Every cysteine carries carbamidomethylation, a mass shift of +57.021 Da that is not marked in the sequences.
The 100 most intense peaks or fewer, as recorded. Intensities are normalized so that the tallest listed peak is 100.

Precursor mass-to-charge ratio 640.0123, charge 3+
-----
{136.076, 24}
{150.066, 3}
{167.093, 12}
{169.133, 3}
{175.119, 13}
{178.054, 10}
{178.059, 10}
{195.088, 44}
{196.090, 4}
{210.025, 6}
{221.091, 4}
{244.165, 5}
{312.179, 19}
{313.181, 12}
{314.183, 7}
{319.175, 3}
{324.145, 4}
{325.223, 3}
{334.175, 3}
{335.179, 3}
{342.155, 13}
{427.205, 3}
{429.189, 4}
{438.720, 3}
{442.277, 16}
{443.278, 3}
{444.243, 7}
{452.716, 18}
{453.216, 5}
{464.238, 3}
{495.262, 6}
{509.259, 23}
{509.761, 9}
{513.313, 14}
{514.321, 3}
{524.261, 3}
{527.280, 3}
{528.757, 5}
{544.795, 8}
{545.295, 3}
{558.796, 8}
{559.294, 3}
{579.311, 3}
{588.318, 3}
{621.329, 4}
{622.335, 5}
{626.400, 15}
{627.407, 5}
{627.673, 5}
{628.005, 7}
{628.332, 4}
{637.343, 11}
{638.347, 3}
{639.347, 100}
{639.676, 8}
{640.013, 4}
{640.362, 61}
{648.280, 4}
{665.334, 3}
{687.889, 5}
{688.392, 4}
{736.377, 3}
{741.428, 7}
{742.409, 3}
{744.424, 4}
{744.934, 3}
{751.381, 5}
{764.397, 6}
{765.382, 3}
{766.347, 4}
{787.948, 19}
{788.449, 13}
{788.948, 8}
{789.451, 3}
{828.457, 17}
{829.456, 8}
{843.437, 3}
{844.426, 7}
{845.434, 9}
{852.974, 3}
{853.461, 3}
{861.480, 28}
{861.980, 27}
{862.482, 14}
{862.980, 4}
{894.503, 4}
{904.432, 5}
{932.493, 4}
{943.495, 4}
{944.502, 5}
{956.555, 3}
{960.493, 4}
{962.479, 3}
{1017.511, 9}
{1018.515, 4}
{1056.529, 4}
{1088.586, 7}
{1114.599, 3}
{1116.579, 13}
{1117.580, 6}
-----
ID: no peptide assigned
Measured neutral mass: 1917.015 Da

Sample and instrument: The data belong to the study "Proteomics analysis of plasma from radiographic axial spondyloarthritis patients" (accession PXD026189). The origin of the sample is Homo sapiens. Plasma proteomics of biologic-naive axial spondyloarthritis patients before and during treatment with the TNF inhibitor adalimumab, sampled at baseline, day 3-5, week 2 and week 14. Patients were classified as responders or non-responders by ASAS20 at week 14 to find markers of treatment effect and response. Conditions of this sample: material: depleted plasma; time: baseline; treatment: none (pre-treatment); clinical group: axial spondyloarthritis, non-responder. Enzyme used for proteolysis: trypsin. Data were collected on Q Exactive HF.